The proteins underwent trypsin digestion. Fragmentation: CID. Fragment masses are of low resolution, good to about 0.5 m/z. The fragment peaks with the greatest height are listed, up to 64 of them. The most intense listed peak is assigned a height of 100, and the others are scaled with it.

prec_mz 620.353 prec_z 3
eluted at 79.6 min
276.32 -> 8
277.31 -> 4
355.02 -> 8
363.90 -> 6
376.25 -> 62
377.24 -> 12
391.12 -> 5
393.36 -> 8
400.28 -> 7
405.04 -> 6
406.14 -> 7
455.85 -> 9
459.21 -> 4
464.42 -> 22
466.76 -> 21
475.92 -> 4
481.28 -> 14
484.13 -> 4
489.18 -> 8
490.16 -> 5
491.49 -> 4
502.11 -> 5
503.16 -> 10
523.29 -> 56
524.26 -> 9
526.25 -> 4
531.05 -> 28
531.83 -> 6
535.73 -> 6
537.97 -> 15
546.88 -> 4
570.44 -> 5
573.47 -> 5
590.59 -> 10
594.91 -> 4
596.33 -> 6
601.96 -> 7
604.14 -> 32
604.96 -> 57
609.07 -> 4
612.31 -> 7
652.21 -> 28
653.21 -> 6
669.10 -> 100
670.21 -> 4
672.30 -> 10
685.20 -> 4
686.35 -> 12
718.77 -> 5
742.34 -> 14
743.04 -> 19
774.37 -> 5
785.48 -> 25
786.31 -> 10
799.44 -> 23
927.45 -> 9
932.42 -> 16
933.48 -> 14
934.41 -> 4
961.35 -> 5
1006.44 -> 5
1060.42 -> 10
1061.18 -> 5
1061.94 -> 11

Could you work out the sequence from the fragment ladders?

With a charge of 3+, the precursor at m/z 620.353 amounts to 1858.037 Da as a neutral molecule.

Stepping through the y ions from the C-terminus, beginning from water plus a proton (19.018):
y1 376.25: +357.23 = K(+229.16)
y2 523.29: +147.04 = F
y3 652.21: +128.92 = E
y4 799.44: +147.23 = F
y5 927.45: +128.01 = Q
Interval from the last y ion to the full peptide (MH+): 931.59 = a gap, left open

The b series is read from the N-terminus and starts from a proton (1.007):
b? 672.30: +671.29 = a gap, left open
b? 785.48: +113.18 = L/I
b? 932.42: +146.94 = F
b? 1060.42: +128.00 = Q

These singly charged ions give only part of the sequence: [gap 671.29]LFQFEFK[TMT6plex]. Read L as L or I.

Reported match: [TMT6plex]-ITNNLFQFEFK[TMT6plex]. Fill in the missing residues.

671.29 = [TMT6plex]-ITNN (calculated 671.381)
Whole peptide: calculated 1858.039 Da, measured 1858.037.

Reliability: 99%
Peak identities: 376.25 [y1+], 523.29 [y2+], 652.21 [y3+], 799.44 [y4+], 927.45 [y5+], 464.42 [y5++], 537.97 [y6++], 672.30 [b4+], 785.48 [b5+], 393.36 [b5++], 932.42 [b6+], 466.76 [b6++], 1060.42 [b7+], 531.05 [b7++], 604.14 [b8++], 669.10 [b9++], 742.34 [b10++], 377.24 [y1+ 13C], 524.26 [y2+ 13C], 653.21 [y3+ 13C], 786.31 [b5+ 13C]